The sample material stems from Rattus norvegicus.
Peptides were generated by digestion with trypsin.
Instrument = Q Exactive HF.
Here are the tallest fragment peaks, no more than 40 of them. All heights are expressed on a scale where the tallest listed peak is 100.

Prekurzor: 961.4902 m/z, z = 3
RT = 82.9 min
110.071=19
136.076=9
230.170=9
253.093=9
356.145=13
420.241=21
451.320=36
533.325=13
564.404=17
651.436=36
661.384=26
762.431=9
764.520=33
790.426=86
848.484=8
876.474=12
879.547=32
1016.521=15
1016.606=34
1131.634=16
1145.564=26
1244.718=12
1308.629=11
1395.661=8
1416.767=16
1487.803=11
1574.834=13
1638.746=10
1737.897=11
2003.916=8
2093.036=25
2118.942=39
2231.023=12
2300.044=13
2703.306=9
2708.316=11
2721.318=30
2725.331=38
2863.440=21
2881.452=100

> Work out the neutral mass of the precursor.
2881.449 Da; that is (m/z − 1.00728) times 3.

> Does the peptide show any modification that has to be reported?
Yes, list a TMTpro tag on the N-terminus and a TMTpro tag on K20.

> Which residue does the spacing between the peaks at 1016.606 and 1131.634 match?
The peaks are 115.028 apart, matching aspartate (D) with residue mass 115.027.

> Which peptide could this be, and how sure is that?
(tmtpro)-DLQEPEEYSAGDLDHDLSIK(tmtpro)
Match probability: 0.99

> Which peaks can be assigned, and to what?
y1: 451.320
y2: 564.404
y3: 651.436
y4: 764.520
y5: 879.547
y6: 1016.606
y7: 1131.634
y8: 1244.718
y10: 1416.767
y11: 1487.803
y12: 1574.834
y13: 1737.897
y16: 2093.036
b1: 420.241
b2: 533.325
b3: 661.384
b4: 790.426
b6: 1016.521
b7: 1145.564
b8: 1308.629
b9: 1395.661
b12: 1638.746
b15: 2003.916
b16: 2118.942
a4: 762.431
int(DH): 253.093
int(EPE): 356.145
immonium H: 110.071
immonium Y: 136.076

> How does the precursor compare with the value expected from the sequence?
m/z (calc) = 961.4899; error = +0.3 ppm.

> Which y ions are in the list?
y1, y2, y3, y4, y5, y6, y7, y8, y10, y11, y12, y13 and y16.

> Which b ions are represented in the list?
b1, b2, b3, b4, b6, b7, b8, b9, b12, b15 and b16.

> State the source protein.
Protein Shroom2 (Shroom2, Q7TP36), residues 1224 to 1243.